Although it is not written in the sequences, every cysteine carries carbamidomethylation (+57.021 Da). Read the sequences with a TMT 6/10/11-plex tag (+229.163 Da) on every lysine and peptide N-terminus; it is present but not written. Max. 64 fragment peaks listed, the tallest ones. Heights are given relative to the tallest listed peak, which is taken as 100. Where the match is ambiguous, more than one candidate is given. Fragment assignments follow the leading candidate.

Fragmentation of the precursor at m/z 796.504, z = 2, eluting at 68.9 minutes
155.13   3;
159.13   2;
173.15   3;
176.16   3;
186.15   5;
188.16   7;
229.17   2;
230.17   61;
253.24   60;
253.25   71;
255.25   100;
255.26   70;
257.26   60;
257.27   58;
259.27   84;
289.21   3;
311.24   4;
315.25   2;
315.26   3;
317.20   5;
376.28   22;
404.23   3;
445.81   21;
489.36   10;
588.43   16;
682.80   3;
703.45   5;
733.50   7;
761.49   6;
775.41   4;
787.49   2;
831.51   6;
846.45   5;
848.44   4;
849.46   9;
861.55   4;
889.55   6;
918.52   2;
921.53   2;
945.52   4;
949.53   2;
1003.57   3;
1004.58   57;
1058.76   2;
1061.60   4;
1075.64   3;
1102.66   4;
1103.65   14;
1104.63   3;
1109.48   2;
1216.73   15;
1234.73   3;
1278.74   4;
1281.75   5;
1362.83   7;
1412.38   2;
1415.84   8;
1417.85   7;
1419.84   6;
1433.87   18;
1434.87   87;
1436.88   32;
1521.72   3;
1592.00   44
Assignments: 376.28 = y1; 489.36 = y2; 588.43 = y3; 703.45 = y4; 831.51 = y5; 317.20 = b1; 404.23 = b2; 761.49 = b3; 889.55 = b4; 1004.58 = b5; 1103.65 = b6; 1216.73 = b7; 289.21 = a1; 733.50 = a3; 861.55 = a4; 787.49 = p-H2O++; 1592.00 = p; 230.17 = whole tag
Suggested sequence: SSKQDVIK, probability 99%
PTMs: only the fixed ones
Theoretical neutral mass: 1590.9913 Da
Matched intensity: 27%
Bond coverage: 7 of 7
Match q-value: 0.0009
From protein: Vitellogenin (MGAL_10B083961, A0A8B6F3S5)
Position in protein: 2353-2360
Residues whose order the peaks leave open: none

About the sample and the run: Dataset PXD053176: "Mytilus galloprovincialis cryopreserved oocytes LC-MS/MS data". organism=Mytilus galloprovincialis. Sample conditions: material: oocytes; multiplexed conditions: seawater control, DMSO 1.5 M, ethylene glycol 1.5 M, each cryoprotectant with flash freezing or monitored slow freezing; fraction: 6. Proteins were digested with trypsin. Data acquired on LTQ Orbitrap Elite.